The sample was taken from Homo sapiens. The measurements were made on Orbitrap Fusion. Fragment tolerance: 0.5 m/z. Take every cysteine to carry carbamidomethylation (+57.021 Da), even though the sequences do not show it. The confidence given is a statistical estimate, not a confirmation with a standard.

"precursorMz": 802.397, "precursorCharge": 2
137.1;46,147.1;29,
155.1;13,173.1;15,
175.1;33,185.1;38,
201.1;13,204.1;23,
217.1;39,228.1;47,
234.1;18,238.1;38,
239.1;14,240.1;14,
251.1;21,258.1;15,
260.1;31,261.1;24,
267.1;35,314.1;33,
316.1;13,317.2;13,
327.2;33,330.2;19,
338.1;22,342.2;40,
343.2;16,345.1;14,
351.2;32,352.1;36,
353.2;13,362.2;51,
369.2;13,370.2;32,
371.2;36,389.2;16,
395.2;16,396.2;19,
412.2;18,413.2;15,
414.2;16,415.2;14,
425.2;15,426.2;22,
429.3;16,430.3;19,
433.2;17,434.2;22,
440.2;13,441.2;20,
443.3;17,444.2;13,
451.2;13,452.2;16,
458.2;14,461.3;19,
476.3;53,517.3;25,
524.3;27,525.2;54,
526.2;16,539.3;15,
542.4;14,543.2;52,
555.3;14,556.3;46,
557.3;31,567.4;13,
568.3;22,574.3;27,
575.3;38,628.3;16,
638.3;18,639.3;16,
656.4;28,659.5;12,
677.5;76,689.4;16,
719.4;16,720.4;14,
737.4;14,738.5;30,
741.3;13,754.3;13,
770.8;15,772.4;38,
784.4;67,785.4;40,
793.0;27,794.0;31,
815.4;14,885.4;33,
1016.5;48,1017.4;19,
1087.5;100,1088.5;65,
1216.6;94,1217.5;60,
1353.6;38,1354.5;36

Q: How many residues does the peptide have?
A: Residues: 13.

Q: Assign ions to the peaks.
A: 185.1 [y1]; 314.1 [y2]; 556.3 [y4]; 772.4 [y6]; 885.4 [y7]; 1016.5 [y8]; 1087.5 [y9]; 1216.6 [y10]; 1353.6 [y11]; 677.5 [y11^2]; 251.1 [b2]; 517.3 [b4]; 719.4 [b6]; 425.2 [y3-18]; 426.2 [y3-17]; 539.3 [y4-17]; 754.3 [y6-18]; 234.1 [b2-17]; 370.2 [b3-18]; 371.2 [b3-17]; 815.4 [b7-17]; 443.3 [y3 or y7^2]; 1017.4 [y8 M+1]; 1088.5 [y9 M+1]; 1217.5 [y10 M+1]; 1354.5 [y11 M+1]

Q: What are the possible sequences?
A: NK[+8.0142]HEAMITDLEER[+10.0083]
ID confidence: near certain, 99%
Other possibilities: none close

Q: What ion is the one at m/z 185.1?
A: That's y1 at m/z 185.1, in other words the last residue (R), charge 1+.

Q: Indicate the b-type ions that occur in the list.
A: b2, b4 and b6.

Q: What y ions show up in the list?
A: y1, y2, y4, y6, y7, y8, y9, y10 and y11.